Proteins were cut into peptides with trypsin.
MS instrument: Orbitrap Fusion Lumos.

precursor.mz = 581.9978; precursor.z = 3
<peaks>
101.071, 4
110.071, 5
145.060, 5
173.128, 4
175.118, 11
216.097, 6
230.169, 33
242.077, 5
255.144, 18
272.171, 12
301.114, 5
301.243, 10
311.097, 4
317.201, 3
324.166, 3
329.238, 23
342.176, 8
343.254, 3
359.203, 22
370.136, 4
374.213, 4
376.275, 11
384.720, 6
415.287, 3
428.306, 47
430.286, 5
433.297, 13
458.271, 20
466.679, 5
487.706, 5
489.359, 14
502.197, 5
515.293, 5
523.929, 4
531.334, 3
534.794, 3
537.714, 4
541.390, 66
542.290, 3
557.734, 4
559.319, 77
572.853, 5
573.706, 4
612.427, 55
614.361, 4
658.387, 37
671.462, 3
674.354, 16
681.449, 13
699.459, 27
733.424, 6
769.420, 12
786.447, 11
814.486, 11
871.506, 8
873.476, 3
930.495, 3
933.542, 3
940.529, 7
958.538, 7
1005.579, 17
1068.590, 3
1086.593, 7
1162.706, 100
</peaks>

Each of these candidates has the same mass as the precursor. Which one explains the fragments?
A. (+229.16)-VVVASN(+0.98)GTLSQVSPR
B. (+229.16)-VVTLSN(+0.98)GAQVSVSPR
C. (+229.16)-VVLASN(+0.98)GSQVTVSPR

Candidate C, (+229.16)-VVLASN(+0.98)GSQVTVSPR.

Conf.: secure, 99%
Peak assignments: 101.071: Imm-Q, 145.060: GS internal, 175.118: y1, 216.097: SQ internal, 230.169: cleaved tag, 255.144: y2-NH3, 272.171: y2, 301.243: a1, 329.238: b1, 342.176: y3-NH3, 359.203: y3, 384.720: y7-H2O²⁺, 428.306: b2, 458.271: y4, 541.390: b3, 542.290: y5-NH3, 559.319: y5, 612.427: b4, 658.387: y6, 671.462: a5, 681.449: b5-H2O, 699.459: b5, 769.420: y7-NH3, 786.447: y7, 814.486: b6, 871.506: b7, 873.476: y8, 930.495: y9, 940.529: b8-H2O, 958.538: b8, 1068.590: b9-H2O, 1086.593: b9